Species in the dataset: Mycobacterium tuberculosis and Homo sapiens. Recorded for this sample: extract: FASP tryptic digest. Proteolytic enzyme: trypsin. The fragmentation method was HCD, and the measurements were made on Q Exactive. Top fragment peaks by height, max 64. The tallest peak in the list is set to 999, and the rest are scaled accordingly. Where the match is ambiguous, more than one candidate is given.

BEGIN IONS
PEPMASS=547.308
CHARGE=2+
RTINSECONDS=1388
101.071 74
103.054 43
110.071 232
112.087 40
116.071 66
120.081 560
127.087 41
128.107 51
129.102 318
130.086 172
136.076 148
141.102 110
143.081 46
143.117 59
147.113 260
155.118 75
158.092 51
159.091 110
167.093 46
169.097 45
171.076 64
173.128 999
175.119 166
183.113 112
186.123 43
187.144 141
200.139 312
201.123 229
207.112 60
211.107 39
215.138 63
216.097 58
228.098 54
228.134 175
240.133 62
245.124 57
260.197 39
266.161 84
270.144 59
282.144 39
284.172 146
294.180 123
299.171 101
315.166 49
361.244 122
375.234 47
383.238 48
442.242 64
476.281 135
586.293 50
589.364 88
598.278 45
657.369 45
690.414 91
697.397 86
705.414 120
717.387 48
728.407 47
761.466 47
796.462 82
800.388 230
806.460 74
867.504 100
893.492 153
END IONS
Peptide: SLSTGSTVTIK (confidence 99%)
Mods: none
Chemical formula: C46H84N12O18
Monoisotopic mass: 1092.6027 Da
Share of listed intensity explained: 35%
Bond coverage: 6 of 10
Neutral mass: 1092.601 Da
Peptide ends: one end was not made by the enzyme
Assignments:
* 129.102 = y1-H2O
* 130.086 = y1-NH3
* 147.113 = y1
* 173.128 = a2
* 183.113 = b2-H2O
* 201.123 = b2
* 260.197 = y2
* 270.144 = b3-H2O
* 361.244 = y3
* 705.414 = y7
* 806.460 = y8
* 893.492 = y9